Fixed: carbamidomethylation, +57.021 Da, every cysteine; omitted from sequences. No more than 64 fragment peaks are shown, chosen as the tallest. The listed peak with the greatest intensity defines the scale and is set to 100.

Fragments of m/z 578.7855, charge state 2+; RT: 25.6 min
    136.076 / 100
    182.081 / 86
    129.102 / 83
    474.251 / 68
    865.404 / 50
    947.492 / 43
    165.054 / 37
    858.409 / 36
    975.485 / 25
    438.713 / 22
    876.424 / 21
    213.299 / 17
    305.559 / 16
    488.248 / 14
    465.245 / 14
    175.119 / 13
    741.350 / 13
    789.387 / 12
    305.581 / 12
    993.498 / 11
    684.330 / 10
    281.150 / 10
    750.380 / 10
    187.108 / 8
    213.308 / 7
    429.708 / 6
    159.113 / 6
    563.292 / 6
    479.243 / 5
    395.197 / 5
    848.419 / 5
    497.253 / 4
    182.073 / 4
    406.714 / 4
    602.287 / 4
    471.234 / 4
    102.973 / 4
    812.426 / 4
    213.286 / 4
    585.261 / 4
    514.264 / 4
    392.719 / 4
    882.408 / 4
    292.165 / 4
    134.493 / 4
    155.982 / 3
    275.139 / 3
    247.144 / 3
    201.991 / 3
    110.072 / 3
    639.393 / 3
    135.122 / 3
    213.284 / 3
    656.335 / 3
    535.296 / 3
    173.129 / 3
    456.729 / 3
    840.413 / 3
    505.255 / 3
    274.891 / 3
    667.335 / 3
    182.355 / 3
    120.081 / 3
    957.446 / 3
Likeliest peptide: YKDRPESVY - near certain, 99%
Monoisotopic mass: 1155.5560 Da; Precursor mass error: +0.4 ppm; Share of listed intensity explained: 56%; Bonds covered: 7 of 8; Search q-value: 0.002; Protein: Proteoglycan 4 (Prg4, Q9JM99); Protein positions: 901-909; Stretches of unproven order: P5-E6
Fragment matches: 182.081 = y1 +Y | 281.150 = y2 +V | 750.380 = y6 | 865.404 = y7 +D | 993.498 = y8 +K | 497.253 = y8^2+ | 292.165 = b2 +YK | 563.292 = b4 +DR | 789.387 = b6 +PE | 395.197 = b6^2+ | 876.424 = b7 +S | 438.713 = b7^2+ | 975.485 = b8 +V | 488.248 = b8^2+ | 275.139 = b2-NH3 | 858.409 = b7-H2O | 429.708 = b7-H2O^2+ | 479.243 = b8-H2O^2+ | 535.296 = a4 | 848.419 = a7 | 947.492 = a8 | 159.113 = internal-SV-CO | 187.108 = internal-SV | 136.076 = Imm-Y

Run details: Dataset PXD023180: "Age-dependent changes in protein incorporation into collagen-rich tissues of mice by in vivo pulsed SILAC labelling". This sample is of Mus musculus origin. Sample conditions: treatment: pulsed SILAC heavy lysine diet. Proteins were proteolysed with trypsin. Acquired with HCD fragmentation.